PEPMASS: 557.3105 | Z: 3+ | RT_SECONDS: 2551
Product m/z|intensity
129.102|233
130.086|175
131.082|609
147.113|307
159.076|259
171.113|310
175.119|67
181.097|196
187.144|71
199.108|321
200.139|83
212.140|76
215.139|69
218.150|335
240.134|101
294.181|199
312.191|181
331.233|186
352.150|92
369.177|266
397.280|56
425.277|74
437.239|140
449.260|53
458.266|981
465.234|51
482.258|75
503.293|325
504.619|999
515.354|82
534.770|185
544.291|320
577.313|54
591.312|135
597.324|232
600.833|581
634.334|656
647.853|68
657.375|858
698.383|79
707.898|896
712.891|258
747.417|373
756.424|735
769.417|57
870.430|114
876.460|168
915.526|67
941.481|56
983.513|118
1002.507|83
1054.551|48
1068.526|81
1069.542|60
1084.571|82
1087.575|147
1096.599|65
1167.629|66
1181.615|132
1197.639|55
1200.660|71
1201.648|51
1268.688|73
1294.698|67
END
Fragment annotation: 129.102: y1-18, 130.086: y1-17, 131.082: a2, 147.113: y1, 159.076: b2, 171.113: int. LG, 181.097: int. PT-18, 187.144: int. TL-28, 199.108: int. PT, 200.139: y2-18, 215.139: int. TL, 218.150: y2, 294.181: int. PTL-18, 312.191: int. PTL, 331.233: y3, 425.277: int. PTLL, 449.260: y8-18(2+), 458.266: y8(2+), 504.619: y14(3+), 515.354: y5, 544.291: y10(2+), 597.324: int. PTLLGD, 600.833: y11(2+), 657.375: y12(2+), 707.898: y13(2+), 747.417: y14-18(2+), 756.424: y14(2+), 915.526: y8, 1087.575: y10, 1200.660: y11
Possible peptides: {"SAPTLLGDERDAILAK": "99%"}
Modified residues: none | Calculated monoisotopic mass: 1668.9046 Da | Cleavages seen: 10 of 15 | Protein: Nucleoporin p54 (NUP54, Q7Z3B4) | Protein positions: 125-140 | Species: Homo sapiens | Stretches of unproven order: S1-A2, G7-D8, E9-D11, A12-I13

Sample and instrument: organism=Homo sapiens. Precursor fragmentation: HCD.